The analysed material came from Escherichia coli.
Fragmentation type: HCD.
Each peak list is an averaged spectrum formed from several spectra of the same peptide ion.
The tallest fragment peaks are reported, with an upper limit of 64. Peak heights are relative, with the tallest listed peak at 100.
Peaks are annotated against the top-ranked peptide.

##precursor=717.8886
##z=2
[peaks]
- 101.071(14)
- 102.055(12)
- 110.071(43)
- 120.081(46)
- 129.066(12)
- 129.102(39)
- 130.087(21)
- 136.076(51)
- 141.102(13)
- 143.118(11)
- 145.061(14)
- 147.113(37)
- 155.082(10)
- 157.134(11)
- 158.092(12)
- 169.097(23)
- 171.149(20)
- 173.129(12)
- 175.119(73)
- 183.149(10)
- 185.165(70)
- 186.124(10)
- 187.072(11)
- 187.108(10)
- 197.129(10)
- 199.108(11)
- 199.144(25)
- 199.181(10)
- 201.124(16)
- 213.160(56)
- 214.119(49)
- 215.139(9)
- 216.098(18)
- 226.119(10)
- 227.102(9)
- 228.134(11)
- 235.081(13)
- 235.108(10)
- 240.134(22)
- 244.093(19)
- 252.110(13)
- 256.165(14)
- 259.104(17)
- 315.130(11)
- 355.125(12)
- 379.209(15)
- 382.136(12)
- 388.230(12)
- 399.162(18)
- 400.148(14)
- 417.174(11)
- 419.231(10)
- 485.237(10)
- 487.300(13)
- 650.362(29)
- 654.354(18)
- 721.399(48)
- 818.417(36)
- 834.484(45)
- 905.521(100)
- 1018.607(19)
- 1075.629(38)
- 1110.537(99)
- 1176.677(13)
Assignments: 175.12 y1+ +R; 388.23 y4+ +AAA; 487.30 y5+ +V; 650.36 y6+ +Y; 721.40 y7+ +A; 834.48 y8+ +L; 905.52 y9+ +A; 1018.61 y10+ +I; 1075.63 y11+ +G; 1176.68 y12+ +T; 145.06 b2+ +SG; 259.10 b3+ +N; 417.17 b5+ +TG; 158.09 y1-NH3+; 399.16 b5-H2O+; 400.15 b5-NH3+; 214.12 internal-AAA; 256.17 internal-ALA; 419.23 internal-ALAY; 136.08 imm Y
Assignment: SGNTGIALAYVAAAR (99%)
Molecular formula: C62H103N19O20 | Calculated monoisotopic mass: 1433.7627 Da | Explained intensity: 40% | Cleavages seen: 11 of 14 | Species: Escherichia coli